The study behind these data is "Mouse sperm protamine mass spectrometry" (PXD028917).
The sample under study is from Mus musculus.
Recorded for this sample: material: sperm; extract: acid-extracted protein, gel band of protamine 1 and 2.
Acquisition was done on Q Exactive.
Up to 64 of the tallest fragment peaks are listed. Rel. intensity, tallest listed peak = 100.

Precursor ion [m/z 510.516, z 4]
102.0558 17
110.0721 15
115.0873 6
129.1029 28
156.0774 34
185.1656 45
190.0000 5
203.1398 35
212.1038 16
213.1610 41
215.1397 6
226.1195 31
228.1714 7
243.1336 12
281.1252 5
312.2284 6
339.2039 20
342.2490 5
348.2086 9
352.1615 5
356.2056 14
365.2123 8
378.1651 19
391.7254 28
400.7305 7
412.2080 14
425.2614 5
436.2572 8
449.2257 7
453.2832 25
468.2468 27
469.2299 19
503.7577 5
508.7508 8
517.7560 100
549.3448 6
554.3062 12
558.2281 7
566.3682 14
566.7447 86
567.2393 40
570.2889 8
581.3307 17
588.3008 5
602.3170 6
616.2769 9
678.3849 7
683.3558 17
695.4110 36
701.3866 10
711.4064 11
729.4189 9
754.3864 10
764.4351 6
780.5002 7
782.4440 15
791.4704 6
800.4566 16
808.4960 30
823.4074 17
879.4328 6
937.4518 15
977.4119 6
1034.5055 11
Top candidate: KVPQLEIVPNS[+79.9663]AEERLH (very strong, 99%)
Modified residues: phosphorylation on S11 | Chemical formula: C86H144N25O30P | Calculated mass: 2038.0249 Da | Observed mass: 2038.035 Da | Order taken from the database: K1-V2, P3-Q4, P9-S11, R15-L16
Identified fragments:
- y1, 156.08
- y3, 425.26
- y4, 554.31
- y5, 683.36
- y6, 754.39
- y9^2, 566.74
- y9^3, 378.17
- y10^2, 616.28
- b2, 228.17
- b4, 453.28
- b5, 566.37
- b6, 695.41
- b6^2, 348.21
- b7, 808.50
- y7-H3PO4, 823.41
- y7-H3PO4^2, 412.21
- y8-H3PO4, 937.45
- y8-H3PO4^2, 469.23
- y9-H3PO4, 1034.51
- y9-H3PO4^2, 517.76
- y9-NH3^2, 558.23
- b4-NH3, 436.26
- b5-NH3, 549.34
- b6-NH3, 678.38
- b6-H2O^2, 339.20
- b7-NH3, 791.47
- a7, 780.50
- int(IV-CO), 185.17
- int(PN), 212.10
- int(IV), 213.16
- int(LE-CO), 215.14
- int(PQ), 226.12
- int(LE), 243.13
- int(PQLE), 468.25
- int(PQLEI), 581.33
- imm. E, 102.06
- imm. H, 110.07
- y9^2 isotope, 567.24